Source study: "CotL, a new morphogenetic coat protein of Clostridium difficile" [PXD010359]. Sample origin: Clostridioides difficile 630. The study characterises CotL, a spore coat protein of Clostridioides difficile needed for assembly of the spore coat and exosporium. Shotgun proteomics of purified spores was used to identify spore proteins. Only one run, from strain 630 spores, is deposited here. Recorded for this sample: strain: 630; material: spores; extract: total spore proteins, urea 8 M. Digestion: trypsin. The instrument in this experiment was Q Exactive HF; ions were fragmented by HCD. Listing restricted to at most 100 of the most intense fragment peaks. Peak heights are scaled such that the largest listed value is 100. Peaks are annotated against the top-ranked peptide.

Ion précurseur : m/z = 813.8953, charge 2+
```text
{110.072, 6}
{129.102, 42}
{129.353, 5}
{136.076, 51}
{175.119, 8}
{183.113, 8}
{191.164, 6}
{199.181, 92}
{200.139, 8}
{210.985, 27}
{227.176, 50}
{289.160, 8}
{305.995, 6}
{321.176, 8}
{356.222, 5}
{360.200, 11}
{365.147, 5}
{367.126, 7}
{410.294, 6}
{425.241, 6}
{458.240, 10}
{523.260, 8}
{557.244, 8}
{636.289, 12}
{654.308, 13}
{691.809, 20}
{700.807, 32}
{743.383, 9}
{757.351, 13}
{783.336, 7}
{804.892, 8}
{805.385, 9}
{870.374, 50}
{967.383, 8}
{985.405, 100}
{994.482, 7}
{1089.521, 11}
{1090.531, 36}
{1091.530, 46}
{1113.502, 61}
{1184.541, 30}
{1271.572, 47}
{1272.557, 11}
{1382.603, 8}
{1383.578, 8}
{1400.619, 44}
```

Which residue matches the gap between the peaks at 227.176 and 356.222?
gap=129.046; residue=glutamate (E); residue mass=129.043

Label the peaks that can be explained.
175.119 is y1; 289.160 is y2; 360.200 is y3; 523.260 is y4; 654.308 is y5; 783.336 is y6; 870.374 is y7; 985.405 is y8; 1113.502 is y9; 557.244 is y9++; 1184.541 is y10; 1271.572 is y11; 636.289 is y11++; 1400.619 is y12; 700.807 is y12++; 757.351 is y13++; 227.176 is b2; 356.222 is b3; 967.383 is y8-H2O; 1382.603 is y12-H2O; 1383.578 is y12-NH3; 691.809 is y12-H2O++; 425.241 is b4-H2O; 199.181 is a2; 804.892 is parent-H2O++; 805.385 is parent-NH3++; 200.139 is internal AK; 136.076 is immonium Y

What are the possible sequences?
IIESAKDSEMYANR 99%

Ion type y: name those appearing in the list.
y1, y2, y3, y4, y5, y6, y7, y8, y9, y10, y11, y12 and y13.

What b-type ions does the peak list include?
b2 and b3.

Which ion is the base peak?
The peak at m/z 985.405 is the ion y8, which here means the last 8 residues (DSEMYANR), charge 1+.